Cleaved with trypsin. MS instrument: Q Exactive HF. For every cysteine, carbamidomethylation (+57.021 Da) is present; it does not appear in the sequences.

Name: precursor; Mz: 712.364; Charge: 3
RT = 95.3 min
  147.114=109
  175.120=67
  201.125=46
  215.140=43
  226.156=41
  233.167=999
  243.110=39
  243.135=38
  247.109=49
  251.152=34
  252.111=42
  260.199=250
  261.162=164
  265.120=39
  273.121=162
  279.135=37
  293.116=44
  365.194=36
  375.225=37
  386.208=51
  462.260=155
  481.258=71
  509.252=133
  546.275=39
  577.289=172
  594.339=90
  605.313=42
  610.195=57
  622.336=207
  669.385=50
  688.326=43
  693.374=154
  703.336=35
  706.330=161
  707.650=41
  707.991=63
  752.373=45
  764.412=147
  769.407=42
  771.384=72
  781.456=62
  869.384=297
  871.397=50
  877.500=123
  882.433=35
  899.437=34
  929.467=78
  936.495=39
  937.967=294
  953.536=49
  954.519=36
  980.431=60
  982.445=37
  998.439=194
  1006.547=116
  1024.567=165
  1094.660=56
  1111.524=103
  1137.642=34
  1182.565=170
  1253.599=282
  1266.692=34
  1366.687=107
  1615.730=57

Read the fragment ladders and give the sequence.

The precursor appears at m/z 712.364 with charge 3+; its neutral mass is 2134.070 Da.

y fragments, read from the C-terminus, starting with one water and one proton (19.018):
y1 147.114: +128.096 = K
y2 260.199: +113.085 = L/I
y3 375.225: +115.026 = D
y4 462.260: +87.035 = S
y5 577.289: +115.029 = D
y6 706.330: +129.041 = E
y8 998.439: +292.109 = a gap that fits E + Y (order open)
y9 1111.524: +113.085 = L/I
y10 1182.565: +71.041 = A
y11 1253.599: +71.034 = A
y12 1366.687: +113.088 = L/I
Subtract the last y ion from the whole peptide (MH+): 768.39 = unidentified residues

b series, N-terminal residue first, counted from a proton (1.007):
b2 261.162: +260.155 = a gap that fits F + L/I (order open)
b ion 769.407: +508.245 = unidentified residues
b ion 953.536: +184.129 = a gap that fits A + L/I (order open)
b ion 1024.567: +71.031 = A
b ion 1137.642: +113.075 = L/I
b ion 1266.692: +129.050 = E

The complement of y 706.330 lies 163.06 from b 1266.692: Y

Sequence with mass gaps: <260.155><508.245>LAALEYEDSDLK. Any L could be I.

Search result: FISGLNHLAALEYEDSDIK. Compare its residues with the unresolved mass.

260.155 = FI (calculated 260.152)
508.245 = SGLNH (calculated 508.239)
The peptide's calculated mass is 2134.058 Da.

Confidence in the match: near certain, 99%
Peak labels: y(1) at 147.114, IS internal at 201.125, LE-CO internal at 215.140, a(2) at 233.167, LE internal at 243.135, HL internal at 251.152, NH internal at 252.111, y(2) at 260.199, b(2) at 261.162, EY-CO internal at 265.120, EY internal at 293.116, LNH internal at 365.194, y(3) at 375.225, y(4) at 462.260, y(5) at 577.289, y(6)-H2O at 688.326, y(6) at 706.330, y(13)^2 at 752.373, b(7) at 769.407, b(14)-NH3^2 at 771.384, b(9)-NH3 at 936.495, y(17)^2 at 937.967, b(9) at 953.536, y(8)-H2O at 980.431, y(8) at 998.439, b(10)-H2O at 1006.547, b(10) at 1024.567, y(9) at 1111.524, b(11) at 1137.642, y(10) at 1182.565, y(11) at 1253.599, b(12) at 1266.692, y(12) at 1366.687